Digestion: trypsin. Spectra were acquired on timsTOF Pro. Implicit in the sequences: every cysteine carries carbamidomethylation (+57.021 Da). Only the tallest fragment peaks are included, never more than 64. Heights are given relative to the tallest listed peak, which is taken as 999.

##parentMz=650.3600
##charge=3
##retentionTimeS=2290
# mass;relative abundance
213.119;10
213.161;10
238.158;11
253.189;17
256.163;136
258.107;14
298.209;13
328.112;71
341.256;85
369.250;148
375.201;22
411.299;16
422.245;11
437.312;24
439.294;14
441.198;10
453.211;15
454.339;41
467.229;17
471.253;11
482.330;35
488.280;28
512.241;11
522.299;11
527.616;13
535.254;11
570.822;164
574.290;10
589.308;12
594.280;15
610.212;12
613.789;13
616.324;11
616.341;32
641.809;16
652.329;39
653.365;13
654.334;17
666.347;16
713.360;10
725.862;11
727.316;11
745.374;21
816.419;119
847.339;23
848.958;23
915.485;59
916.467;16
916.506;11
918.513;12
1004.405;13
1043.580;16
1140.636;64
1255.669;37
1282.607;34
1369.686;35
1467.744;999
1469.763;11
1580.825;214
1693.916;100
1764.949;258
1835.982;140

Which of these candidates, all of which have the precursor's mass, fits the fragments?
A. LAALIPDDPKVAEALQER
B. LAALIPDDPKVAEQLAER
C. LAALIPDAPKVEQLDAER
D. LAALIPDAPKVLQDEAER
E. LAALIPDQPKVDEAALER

The answer is B.

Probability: 99%
Fragment matches: 375.201 is y3, 488.280 is y4, 616.341 is y5, 745.374 is y6, 816.419 is y7, 915.485 is y8, 1043.580 is y9, 522.299 is y9++, 1140.636 is y10, 570.822 is y10++, 1255.669 is y11, 1467.744 is y13, 1580.825 is y14, 1693.916 is y15, 1764.949 is y16, 1835.982 is y17, 918.513 is y17++, 256.163 is b3, 369.250 is b4, 482.330 is b5, 471.253 is y4-NH3, 725.862 is y13-NH3++, 238.158 is b3-H2O, 341.256 is a4, 454.339 is a5, 258.107 is EQ internal, 328.112 is PDD internal, 441.198 is IPDD internal, 652.329 is PDDPKV internal, 653.365 is PKVAEQ internal